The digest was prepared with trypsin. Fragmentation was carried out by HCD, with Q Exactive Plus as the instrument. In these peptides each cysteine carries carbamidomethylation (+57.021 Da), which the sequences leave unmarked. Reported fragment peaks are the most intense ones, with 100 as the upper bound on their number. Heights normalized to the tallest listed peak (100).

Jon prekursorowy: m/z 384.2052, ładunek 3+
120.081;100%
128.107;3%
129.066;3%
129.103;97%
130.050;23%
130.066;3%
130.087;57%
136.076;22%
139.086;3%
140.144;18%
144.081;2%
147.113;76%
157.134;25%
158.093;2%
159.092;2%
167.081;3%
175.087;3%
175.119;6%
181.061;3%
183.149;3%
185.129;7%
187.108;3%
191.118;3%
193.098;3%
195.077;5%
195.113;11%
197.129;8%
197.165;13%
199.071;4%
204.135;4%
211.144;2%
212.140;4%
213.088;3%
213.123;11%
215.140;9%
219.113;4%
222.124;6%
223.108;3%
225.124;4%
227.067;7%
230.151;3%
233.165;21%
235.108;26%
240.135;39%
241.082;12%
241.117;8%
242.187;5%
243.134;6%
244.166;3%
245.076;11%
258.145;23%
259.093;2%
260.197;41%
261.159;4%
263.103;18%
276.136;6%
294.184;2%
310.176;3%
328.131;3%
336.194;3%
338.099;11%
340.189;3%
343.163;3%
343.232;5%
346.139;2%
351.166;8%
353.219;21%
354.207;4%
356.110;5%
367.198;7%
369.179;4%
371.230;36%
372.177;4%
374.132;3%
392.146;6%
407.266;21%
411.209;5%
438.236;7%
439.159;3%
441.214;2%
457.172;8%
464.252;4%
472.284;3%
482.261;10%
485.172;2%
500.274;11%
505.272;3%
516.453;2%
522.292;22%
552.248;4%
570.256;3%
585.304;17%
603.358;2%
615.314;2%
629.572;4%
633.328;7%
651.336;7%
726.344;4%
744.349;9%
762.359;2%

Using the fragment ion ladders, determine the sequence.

The precursor, m/z 384.2052 with charge state 3+, has neutral mass 1149.594 Da.

The y series goes from the C-terminus, and its starting value is water plus a proton (19.018):
y1 147.113: +128.095 = K
y2 260.197: +113.084 = L/I
y3 407.266: +147.069 = F
y4 522.292: +115.026 = D
y5 651.336: +129.044 = E
From the last y ion up to MH+: 499.27 = a gap, not read here

Take a proton (1.007) as the start and read the b series from the N-terminus:
b2 258.145: +257.138 = a gap that could be E + K, or R + T
b3 371.230: +113.085 = L/I
b4 500.274: +129.044 = E
b6 744.349: +244.075 = a gap that could be D + E, or M(+15.99) + P
Delta (MH+ - H2O - last b): 388.24 = a gap, not read here

The steps fix <257.138>LEEDFLK, where a mass stands for residues that they leave open. Read L as L or I.

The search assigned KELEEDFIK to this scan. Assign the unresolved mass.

The gap of 257.138 is KE, calculated 257.138.
Total: 1149.592 Da calculated, 1149.594 Da from the precursor.

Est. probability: 0.99
Fragment assignments: immonium F at 120.08, y1-18 at 129.10, y1-17 at 130.09, y1 at 147.11, y3^2 at 204.14, internal-EL-28 at 215.14, internal-EL-18 at 225.12, internal-ED-18 at 227.07, a2 at 230.15, internal-FI-28 at 233.17, internal-DF-28 at 235.11, b2-18 at 240.14, internal-EE-18 at 241.08, b2-17 at 241.12, y2-18 at 242.19, internal-EL at 243.13, internal-ED at 245.08, b2 at 258.15, internal-EE at 259.09, y2 at 260.20, internal-FI at 261.16, internal-DF at 263.10, a3 at 343.23, b3-18 at 353.22, b3-17 at 354.21, b3 at 371.23, internal-ELE at 372.18, internal-EDF-18 at 374.13, internal-EDF at 392.15, y3 at 407.27, b4-18 at 482.26, b4 at 500.27, y4-17 at 505.27, y4 at 522.29, y5-18 at 633.33, y5 at 651.34, b6 at 744.35